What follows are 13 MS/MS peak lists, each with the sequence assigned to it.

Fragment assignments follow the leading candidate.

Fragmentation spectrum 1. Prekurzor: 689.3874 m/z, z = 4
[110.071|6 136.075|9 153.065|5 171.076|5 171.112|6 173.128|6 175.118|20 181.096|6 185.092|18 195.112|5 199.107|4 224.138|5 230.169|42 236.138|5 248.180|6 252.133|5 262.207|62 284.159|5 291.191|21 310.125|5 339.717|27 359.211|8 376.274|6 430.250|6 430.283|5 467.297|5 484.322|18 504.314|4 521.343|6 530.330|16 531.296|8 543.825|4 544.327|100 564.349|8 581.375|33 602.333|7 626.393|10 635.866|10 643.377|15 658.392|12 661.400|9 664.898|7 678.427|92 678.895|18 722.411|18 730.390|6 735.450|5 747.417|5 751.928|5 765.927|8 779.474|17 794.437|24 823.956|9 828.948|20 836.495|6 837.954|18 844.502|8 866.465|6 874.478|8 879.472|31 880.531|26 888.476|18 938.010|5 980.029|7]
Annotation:
mz,ion
175.12,y1 +R
484.32,y4 +PLV
581.38,y5 +P
291.19,y5^2
678.43,y6 +P
339.72,y6^2
779.47,y7 +T
359.21,b1 +(tmt)-E
430.25,b2 +A
531.30,b3 +T
602.33,b4 +A
730.39,b5 +Q
544.33,b6^2 +K(tmt)
643.38,b8^2 +PT
678.90,b9^2 +A
722.41,b10^2 +S
765.93,b11^2 +S
794.44,b12^2 +G
837.95,b13^2 +S
888.48,b14^2 +T
938.01,b15^2 +V
467.30,y4-NH3
564.35,y5-NH3
661.40,y6-NH3
828.95,b13-H2O^2
879.47,b14-H2O^2
980.03,b16-NH3^2
171.11,internal-PT-CO
181.10,internal-PT-H2O
195.11,internal-PP
199.11,internal-PT
504.31,internal-PPPLV
230.17,intact tag
Candidate peptides: {"(tmt)-EATAQK(tmt)PTASSGSTVTTPPPLVR": "99%"}

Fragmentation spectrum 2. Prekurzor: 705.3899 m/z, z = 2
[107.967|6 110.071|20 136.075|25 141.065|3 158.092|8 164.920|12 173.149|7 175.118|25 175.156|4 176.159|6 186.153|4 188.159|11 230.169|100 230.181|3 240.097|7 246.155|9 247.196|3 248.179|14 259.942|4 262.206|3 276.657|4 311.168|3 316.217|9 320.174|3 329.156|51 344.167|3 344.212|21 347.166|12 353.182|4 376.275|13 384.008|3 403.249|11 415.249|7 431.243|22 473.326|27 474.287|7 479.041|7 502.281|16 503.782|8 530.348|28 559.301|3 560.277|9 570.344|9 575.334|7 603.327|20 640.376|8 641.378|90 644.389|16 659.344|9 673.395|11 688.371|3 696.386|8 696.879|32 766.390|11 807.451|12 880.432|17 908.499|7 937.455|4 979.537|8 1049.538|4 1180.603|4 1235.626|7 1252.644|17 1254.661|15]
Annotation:
mz,ion
376.28,y1 +K(tmt)
473.33,y2 +P
530.35,y3 +G
644.39,y4 +N
807.45,y5 +Y
908.50,y6 +T
979.54,y7 +A
344.21,b1 +(tmt)-N
431.24,b2 +S
502.28,b3 +A
603.33,b4 +T
766.39,b5 +Y
880.43,b6 +N
937.46,b7 +G
1049.54,y8-NH3
316.22,a1
403.25,a2
474.29,a3
575.33,a4
696.39,parent-H2O^2
696.88,parent-NH3^2
136.08,Imm-Y
230.17,intact tag
Candidate peptides: {"(tmt)-NSATYNGPK(tmt)": "99%"}

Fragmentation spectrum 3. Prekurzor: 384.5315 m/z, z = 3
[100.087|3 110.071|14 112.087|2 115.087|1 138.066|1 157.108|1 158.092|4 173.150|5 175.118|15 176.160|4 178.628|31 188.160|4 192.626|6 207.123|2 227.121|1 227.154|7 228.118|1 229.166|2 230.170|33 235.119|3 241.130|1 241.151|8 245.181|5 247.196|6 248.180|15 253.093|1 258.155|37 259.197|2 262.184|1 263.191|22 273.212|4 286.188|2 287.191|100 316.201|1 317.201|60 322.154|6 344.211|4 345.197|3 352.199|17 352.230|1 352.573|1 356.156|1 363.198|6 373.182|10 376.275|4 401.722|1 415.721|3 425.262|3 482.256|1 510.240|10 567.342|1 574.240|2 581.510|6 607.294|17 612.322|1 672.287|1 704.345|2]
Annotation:
mz,ion
175.12,y1 +R
322.15,y2 +M(ox)
574.24,y4 +HD
287.19,b1 +(tmt)-G
415.72,b6^2
157.11,y1-H2O
158.09,y1-NH3
258.16,y2-CH4SO
373.18,y3-CH4SO
510.24,y4-CH4SO
607.29,y5-CH4SO
704.35,y6-CH4SO
259.20,a1
363.20,parent-CH4SO^3
110.07,Imm-H
112.09,Imm-R-NH3
230.17,intact tag
Candidate peptides: {"(tmt)-GPPPHDM(ox)R": "95%"}

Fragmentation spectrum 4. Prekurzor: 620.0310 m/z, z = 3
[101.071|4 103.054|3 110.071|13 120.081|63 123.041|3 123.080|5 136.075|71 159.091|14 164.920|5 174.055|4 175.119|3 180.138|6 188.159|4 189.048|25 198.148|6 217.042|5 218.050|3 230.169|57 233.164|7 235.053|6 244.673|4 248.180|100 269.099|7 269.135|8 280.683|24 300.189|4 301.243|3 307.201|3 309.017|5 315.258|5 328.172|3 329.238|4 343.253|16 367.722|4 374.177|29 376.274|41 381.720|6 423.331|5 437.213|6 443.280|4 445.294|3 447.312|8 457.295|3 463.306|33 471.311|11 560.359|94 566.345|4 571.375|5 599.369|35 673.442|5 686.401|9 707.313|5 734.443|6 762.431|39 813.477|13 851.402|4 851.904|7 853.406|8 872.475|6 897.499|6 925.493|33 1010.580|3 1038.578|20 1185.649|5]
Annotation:
mz,ion
376.27,y1 +K(tmt)
463.31,y2 +S
560.36,y3 +P
280.68,y3^2
673.44,y4 +I
343.25,b1 +(tmt)-L
471.31,b2 +Q
599.37,b3 +Q
762.43,b4 +Y
925.49,b5 +Y
1038.58,b6 +L
1185.65,b7 +F
445.29,y2-H2O
315.26,a1
571.38,a3
734.44,a4
897.50,a5
1010.58,a6
101.07,Imm-Q
120.08,Imm-F
136.08,Imm-Y
230.17,intact tag
Candidate peptides: {"(tmt)-LQQYYLFIPSK(tmt)": "99%"}

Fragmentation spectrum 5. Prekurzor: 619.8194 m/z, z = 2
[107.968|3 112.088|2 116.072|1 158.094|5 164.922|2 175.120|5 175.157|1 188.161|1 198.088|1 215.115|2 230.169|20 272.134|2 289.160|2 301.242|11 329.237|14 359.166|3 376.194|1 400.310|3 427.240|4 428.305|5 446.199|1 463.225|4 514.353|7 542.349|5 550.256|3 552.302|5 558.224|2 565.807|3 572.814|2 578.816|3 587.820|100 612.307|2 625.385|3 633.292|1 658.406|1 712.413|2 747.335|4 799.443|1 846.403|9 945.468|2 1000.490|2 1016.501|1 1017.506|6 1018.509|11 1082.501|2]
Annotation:
mz,ion
175.12,y1 +R
289.16,y3 +GG
376.19,y4 +S
463.23,y5 +S
550.26,y6 +S
329.24,b1 +(tmt)-V
428.31,b2 +V
542.35,b3 +N
158.09,y1-NH3
215.12,y2-NH3
272.13,y3-NH3
359.17,y4-NH3
446.20,y5-NH3
633.29,y7-CH4SO
747.34,y8-CH4SO
846.40,y9-CH4SO
625.39,b4-CH4SO
712.41,b5-CH4SO
799.44,b6-CH4SO
301.24,a1
400.31,a2
514.35,a3
587.82,parent-CH4SO^2
112.09,Imm-R-NH3
230.17,intact tag
Candidate peptides: {"(tmt)-VVNM(ox)SSSGGR": "99%"}

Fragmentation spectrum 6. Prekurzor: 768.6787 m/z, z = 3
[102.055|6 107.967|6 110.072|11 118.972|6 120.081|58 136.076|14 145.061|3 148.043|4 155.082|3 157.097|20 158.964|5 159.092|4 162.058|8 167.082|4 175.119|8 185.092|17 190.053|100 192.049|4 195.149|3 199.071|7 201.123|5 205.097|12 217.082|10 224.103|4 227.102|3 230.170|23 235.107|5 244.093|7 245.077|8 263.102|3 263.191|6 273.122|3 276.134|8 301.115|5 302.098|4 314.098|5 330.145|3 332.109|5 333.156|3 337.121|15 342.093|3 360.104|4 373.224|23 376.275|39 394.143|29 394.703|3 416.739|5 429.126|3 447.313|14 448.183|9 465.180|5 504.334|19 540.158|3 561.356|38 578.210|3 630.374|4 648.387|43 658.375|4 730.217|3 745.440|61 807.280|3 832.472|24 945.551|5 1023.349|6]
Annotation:
mz,ion
376.28,y1 +K(tmt)
447.31,y2 +A
504.33,y3 +G
561.36,y4 +G
648.39,y5 +S
745.44,y6 +P
373.22,y6^2
832.47,y7 +S
416.74,y7^2
945.55,y8 +L
190.05,b1 +(ac)-M(ox)
337.12,b2 +F
394.14,b3 +G
465.18,b4 +A
630.37,y5-H2O
273.12,b2-CH4SO
330.15,b3-CH4SO
162.06,a1
145.06,internal-SG
157.10,internal-SP-CO
167.08,internal-SP-H2O
185.09,internal-SP
199.07,internal-DT-H2O
201.12,internal-LS
205.10,internal-FG
217.08,internal-DT
235.11,internal-DF-CO
244.09,internal-AGD
245.08,internal-DE
263.10,internal-DF
276.13,internal-FGA
301.12,internal-GAGD
302.10,internal-GDE
314.10,internal-DDT-H2O
332.11,internal-DDT
333.16,internal-FGAG
342.09,internal-DED-H2O
360.10,internal-DED
102.06,Imm-E
120.08,Imm-F
230.17,intact tag
Candidate peptides: {"(ac)-M(ox)FGAGDEDDTDFLSPSGGAK(tmt)": "90%"}

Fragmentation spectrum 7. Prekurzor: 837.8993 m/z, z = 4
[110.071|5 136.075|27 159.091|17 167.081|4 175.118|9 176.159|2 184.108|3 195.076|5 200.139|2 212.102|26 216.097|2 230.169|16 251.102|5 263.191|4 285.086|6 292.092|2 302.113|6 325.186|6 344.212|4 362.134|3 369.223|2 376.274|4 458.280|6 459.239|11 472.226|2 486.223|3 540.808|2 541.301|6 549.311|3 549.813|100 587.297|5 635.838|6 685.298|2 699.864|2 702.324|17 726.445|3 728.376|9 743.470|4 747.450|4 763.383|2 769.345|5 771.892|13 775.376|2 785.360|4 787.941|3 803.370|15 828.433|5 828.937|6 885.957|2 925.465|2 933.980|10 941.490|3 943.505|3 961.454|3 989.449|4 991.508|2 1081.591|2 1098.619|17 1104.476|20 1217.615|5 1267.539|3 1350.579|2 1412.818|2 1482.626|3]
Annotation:
mz,ion
175.12,y1 +R
743.47,y4 +PNK(tmt)
1098.62,y8
549.81,y8^2
635.84,y10^2 +GD
699.86,y11^2 +Q
728.38,y12^2 +G
771.89,y13^2 +S
828.43,y14^2 +L
933.98,y16^2 +PN
344.21,b1 +(tmt)-N
459.24,b2 +D
587.30,b3 +Q
702.32,b4 +D
803.37,b5 +T
989.45,b6 +W
1104.48,b7 +D
1267.54,b8 +Y
1482.63,b10 +TN
726.45,y4-NH3
1081.59,y8-NH3
540.81,y8-H2O^2
541.30,y8-NH3^2
763.38,y13-NH3^2
925.47,y16-NH3^2
685.30,b4-NH3
785.36,b5-H2O
1350.58,b9-H2O
775.38,a5
961.45,a6
184.11,internal-NP-CO
212.10,internal-NP
216.10,internal-TN
302.11,internal-WD
325.19,internal-PNL
136.08,Imm-Y
159.09,Imm-W
230.17,intact tag
828.94,y14^2 iso1
Candidate peptides: {"(tmt)-NDQDTWDYTNPNLSGQGDPGSNPNK(tmt)R": "99%"}

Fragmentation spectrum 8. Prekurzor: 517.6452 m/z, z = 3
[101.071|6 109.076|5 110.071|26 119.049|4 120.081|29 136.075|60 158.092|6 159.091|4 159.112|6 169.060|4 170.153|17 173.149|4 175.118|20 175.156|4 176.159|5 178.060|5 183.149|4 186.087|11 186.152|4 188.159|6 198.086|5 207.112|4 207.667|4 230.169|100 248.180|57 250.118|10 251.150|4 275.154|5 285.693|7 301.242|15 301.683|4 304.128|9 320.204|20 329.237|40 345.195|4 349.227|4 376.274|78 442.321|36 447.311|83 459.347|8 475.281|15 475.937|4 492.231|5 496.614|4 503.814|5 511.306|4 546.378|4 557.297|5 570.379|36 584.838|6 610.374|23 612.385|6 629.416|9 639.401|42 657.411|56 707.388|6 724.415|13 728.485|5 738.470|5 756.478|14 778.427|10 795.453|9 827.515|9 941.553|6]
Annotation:
mz,ion
376.27,y1 +K(tmt)
447.31,y2 +A
610.37,y3 +Y
724.42,y4 +N
795.45,y5 +A
329.24,b1 +(tmt)-V
442.32,b2 +I
570.38,b3 +Q
657.41,b4 +S
756.48,b5 +V
827.52,b6 +A
941.55,b7 +N
707.39,y4-NH3
778.43,y5-NH3
639.40,b4-H2O
738.47,b5-H2O
301.24,a1
629.42,a4
728.49,a5
158.09,internal-AN-CO
186.09,internal-AN
101.07,Imm-Q
136.08,Imm-Y
230.17,intact tag
Candidate peptides: {"(tmt)-VIQSVANYAK(tmt)": "99%"}

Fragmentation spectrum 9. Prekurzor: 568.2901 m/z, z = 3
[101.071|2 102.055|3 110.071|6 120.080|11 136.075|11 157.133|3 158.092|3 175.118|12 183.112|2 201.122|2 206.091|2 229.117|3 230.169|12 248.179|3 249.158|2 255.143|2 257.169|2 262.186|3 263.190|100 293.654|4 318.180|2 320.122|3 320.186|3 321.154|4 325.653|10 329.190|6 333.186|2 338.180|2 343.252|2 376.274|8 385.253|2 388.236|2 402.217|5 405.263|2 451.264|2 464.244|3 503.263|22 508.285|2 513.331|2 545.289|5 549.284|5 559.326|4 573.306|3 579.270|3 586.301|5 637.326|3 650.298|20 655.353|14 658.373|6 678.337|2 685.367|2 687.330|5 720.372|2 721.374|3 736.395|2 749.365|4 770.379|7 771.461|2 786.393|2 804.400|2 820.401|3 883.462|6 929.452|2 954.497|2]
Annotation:
mz,ion
175.12,y1 +R
338.18,y2 +Y
451.26,y3 +L
655.35,y5 +GF
770.38,y6 +D
883.46,y7 +L
954.50,y8 +A
388.24,b2 +(tmt)-SA
503.26,b3 +D
650.30,b4 +M(ox)
749.37,b5 +V
820.40,b6 +A
158.09,y1-NH3
321.15,y2-NH3
586.30,b4-CH4SO
685.37,b5-CH4SO
721.37,a5
318.18,internal-GFL
320.12,internal-DGF
120.08,Imm-F
136.08,Imm-Y
230.17,intact tag
Candidate peptides: {"(tmt)-SADM(ox)VALDGFLYR": "99%"}

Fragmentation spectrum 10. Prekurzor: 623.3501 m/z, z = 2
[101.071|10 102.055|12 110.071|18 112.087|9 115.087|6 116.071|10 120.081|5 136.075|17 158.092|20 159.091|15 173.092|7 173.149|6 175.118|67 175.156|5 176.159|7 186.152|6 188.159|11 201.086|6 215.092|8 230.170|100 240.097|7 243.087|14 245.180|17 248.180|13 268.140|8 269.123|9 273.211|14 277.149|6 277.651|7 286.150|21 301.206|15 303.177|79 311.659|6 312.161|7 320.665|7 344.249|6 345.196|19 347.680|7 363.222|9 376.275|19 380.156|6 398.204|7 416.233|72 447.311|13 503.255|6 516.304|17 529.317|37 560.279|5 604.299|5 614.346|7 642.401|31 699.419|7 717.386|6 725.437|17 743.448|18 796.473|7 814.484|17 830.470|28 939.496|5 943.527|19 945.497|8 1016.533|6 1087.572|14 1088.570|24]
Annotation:
mz,ion
175.12,y1 +R
303.18,y2 +Q
503.26,y4 +AE
604.30,y5 +T
717.39,y6 +L
830.47,y7 +L
945.50,y8 +D
301.21,b1 +(tmt)-A
416.23,b2 +D
529.32,b3 +L
642.40,b4 +L
743.45,b5 +T
814.48,b6 +A
943.53,b7 +E
158.09,y1-NH3
286.15,y2-NH3
725.44,b5-H2O
796.47,b6-H2O
273.21,a1
614.35,parent-H2O^2
173.09,internal-TA
201.09,internal-AE
101.07,Imm-Q
102.06,Imm-E
112.09,Imm-R-NH3
230.17,intact tag
Candidate peptides: {"(tmt)-ADLLTAEQR": "99%"}

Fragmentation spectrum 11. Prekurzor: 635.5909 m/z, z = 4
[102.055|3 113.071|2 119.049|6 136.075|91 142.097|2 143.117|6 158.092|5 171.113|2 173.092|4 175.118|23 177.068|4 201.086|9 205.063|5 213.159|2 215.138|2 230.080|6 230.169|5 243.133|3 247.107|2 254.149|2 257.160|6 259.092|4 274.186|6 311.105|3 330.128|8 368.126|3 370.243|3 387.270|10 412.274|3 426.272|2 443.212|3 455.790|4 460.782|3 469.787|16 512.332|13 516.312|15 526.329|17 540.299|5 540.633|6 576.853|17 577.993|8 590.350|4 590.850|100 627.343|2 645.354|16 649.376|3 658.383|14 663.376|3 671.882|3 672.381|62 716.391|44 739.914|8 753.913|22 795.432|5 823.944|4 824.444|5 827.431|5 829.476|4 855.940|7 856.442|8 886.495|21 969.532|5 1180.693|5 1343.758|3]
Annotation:
mz,ion
175.12,y1 +R
274.19,y2 +V
387.27,y3 +L
516.31,y4 +E
645.35,y5 +E
716.39,y6 +A
829.48,y7 +L
886.50,y8 +G
426.27,b3^2 +(tmt)-TK(tmt)Y
469.79,b4^2 +S
526.33,b5^2 +L
1180.69,b6 +E
590.85,b6^2
1343.76,b7 +Y
672.38,b7^2
753.91,b8^2 +Y
827.43,b9^2 +M(ox)
855.94,b10^2 +G
158.09,y1-NH3
257.16,y2-NH3
370.24,y3-NH3
627.34,y5-H2O
969.53,y9-CH4SO
460.78,b4-H2O^2
663.38,b7-H2O^2
143.12,internal-GL-CO
171.11,internal-GL
173.09,internal-AE-CO
177.07,internal-M(ox)G-CO
201.09,internal-AE
205.06,internal-M(ox)G
213.16,internal-LV
215.14,internal-LE-CO
243.13,internal-LE
259.09,internal-EE
311.11,internal-YM(ox)
330.13,internal-AEE
368.13,internal-YM(ox)G
443.21,internal-LAEE
102.06,Imm-E
136.08,Imm-Y
230.17,intact tag
856.44,b10^2 iso1
Candidate peptides: {"(tmt)-TK(tmt)YSLEYYM(ox)GLAEELVR": "99%"}

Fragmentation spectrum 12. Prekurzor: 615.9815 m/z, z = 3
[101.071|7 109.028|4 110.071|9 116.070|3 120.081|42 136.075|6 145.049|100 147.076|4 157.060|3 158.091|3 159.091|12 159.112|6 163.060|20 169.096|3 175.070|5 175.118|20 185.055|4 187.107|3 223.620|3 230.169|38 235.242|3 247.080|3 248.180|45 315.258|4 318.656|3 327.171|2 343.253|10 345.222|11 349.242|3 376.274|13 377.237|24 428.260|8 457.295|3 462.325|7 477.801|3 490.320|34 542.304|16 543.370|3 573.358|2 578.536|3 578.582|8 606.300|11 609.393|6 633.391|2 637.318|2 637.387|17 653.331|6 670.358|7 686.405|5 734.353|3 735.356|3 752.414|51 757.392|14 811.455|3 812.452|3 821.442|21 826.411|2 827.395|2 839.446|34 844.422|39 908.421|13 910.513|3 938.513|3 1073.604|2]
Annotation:
mz,ion
175.12,y1 +R
345.22,y3 +GL
606.30,y5 +NM(ox)
734.35,y6 +Q
908.42,y8 +SS
735.36,y13^2
377.24,b1 +(tmt)-F
490.32,b2 +L
637.39,b3 +F
752.41,b4 +D
839.45,b5 +S
938.51,b6 +V
158.09,y1-NH3
428.26,y4-CH4SO
542.30,y5-CH4SO
670.36,y6-CH4SO
757.39,y7-CH4SO
844.42,y8-CH4SO
821.44,b5-H2O
349.24,a1
462.33,a2
609.39,a3
811.46,a5
910.51,a6
147.08,internal-SS-CO
157.06,internal-SS-H2O
159.11,internal-SV-CO
169.10,internal-SV-H2O
175.07,internal-SS
187.11,internal-SV
101.07,Imm-Q
120.08,Imm-F
230.17,intact tag
Candidate peptides: {"(tmt)-FLFDSVSSQNM(ox)GLR": "99%"}

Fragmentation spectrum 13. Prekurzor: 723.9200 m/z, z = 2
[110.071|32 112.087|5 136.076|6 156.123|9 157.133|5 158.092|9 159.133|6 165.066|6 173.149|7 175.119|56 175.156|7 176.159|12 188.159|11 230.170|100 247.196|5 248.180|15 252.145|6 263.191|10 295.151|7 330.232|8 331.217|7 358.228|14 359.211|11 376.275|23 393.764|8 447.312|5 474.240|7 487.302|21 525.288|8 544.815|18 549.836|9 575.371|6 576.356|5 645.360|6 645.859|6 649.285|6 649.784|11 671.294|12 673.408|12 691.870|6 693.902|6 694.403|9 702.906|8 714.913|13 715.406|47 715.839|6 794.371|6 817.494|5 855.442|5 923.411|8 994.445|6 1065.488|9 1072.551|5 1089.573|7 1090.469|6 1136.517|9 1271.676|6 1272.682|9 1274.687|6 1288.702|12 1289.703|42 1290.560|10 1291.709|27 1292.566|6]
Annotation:
mz,ion
376.28,y1 +K(tmt)
447.31,y2 +A
575.37,y3 +Q
817.49,y5 +LE
487.30,y6^2 +R
544.82,y7^2 +D
359.21,b1 +(tmt)-E
474.24,b2 +D
855.44,b5-NH3
331.22,a1
714.91,parent-H2O^2
715.41,parent-NH3^2
112.09,Imm-R-NH3
230.17,intact tag
Candidate peptides: {"(tmt)-EDRLEQAK(tmt)": "99%"}

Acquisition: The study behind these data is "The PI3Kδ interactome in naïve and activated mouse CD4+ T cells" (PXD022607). The origin of the sample is Mus musculus. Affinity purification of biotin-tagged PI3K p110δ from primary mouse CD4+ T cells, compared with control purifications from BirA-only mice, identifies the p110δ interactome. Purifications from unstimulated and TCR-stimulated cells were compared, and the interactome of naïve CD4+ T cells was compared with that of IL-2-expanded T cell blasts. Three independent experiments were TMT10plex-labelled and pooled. Sample details: material: CD4+ T cell blasts; extract: streptavidin affinity purification; mixed: p110δ-AviTag vs control pull-down, unstimulated vs TCR-stimulated. Digestion enzyme: trypsin. Setup: Q Exactive Plus, HCD.